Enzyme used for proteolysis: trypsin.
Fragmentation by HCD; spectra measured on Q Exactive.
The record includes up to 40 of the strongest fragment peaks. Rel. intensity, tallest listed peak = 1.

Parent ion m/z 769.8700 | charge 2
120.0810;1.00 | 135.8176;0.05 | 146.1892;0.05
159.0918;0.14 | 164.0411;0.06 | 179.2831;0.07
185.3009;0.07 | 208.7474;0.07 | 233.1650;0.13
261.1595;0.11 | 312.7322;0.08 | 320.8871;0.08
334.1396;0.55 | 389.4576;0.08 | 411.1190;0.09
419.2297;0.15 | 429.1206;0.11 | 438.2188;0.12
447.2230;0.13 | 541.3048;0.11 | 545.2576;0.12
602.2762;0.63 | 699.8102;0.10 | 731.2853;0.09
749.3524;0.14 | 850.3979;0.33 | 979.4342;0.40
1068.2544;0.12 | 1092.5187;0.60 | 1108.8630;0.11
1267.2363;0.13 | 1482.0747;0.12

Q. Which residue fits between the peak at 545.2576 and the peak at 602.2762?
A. With a residue mass of 57.0215, glycine (G) matches the gap of 57.0186.

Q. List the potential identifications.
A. {"ADFILETFGPDADK": "99%"}

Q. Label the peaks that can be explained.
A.
120.0810 imm(F)
602.2762 y6
1092.5187 y10
334.1396 b3
979.4342 y9
850.3979 y8
419.2297 a4
749.3524 y7
447.2230 b4
233.1650 internal FI-CO
545.2576 y5
261.1595 internal FI

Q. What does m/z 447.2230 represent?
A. You are looking at b4 at m/z 447.2230, which corresponds to the first 4 residues (ADFI), charge 1+.

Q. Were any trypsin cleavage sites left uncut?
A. It has none.

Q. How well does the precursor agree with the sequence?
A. Calculated m/z: 769.8723; error: -3.0 ppm.